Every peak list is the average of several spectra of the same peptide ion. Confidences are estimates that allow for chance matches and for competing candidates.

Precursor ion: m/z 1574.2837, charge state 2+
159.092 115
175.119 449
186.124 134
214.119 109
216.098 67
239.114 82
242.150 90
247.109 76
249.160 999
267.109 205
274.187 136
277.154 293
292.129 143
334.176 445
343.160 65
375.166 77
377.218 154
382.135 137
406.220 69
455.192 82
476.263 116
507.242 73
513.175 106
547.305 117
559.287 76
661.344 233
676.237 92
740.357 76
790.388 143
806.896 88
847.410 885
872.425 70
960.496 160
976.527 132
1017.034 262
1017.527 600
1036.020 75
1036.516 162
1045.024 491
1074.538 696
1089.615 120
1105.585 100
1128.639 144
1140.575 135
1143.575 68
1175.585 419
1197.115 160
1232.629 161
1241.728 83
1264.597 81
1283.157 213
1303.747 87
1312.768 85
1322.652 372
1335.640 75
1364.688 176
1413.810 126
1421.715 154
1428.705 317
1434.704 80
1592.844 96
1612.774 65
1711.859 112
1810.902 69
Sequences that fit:
1) YIGAYTALM[+15.9949]DGRLDAVVFTGGIGENAAMVR: very high, 99%
Chemical formula: C138H219N37O43S2
Calculated mass: 3146.5529 Da
Intensity explained: 57%
Source protein: Acetate kinase (ackA, P0A6A3)
Position in protein: 313-342
Residues whose order the peaks leave open: Y1-I2, A4-A7, L8-D10, G11-V16, A27-M28
What each peak is:
175.119	y1
274.187	y2
476.263	y4
547.305	y5
661.344	y6
790.388	y7
847.410	y8
960.496	y9
1074.538	y11
1175.585	y12
1322.652	y13
1421.715	y14
1017.034	y20^2+
277.154	b2
334.176	b3
740.357	b7
249.160	a2
216.098	int TGG
242.150	int IGA
292.129	int GAY
1017.527	y20^2+ M+1

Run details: Source organism: Escherichia coli. Fragmentation used: HCD.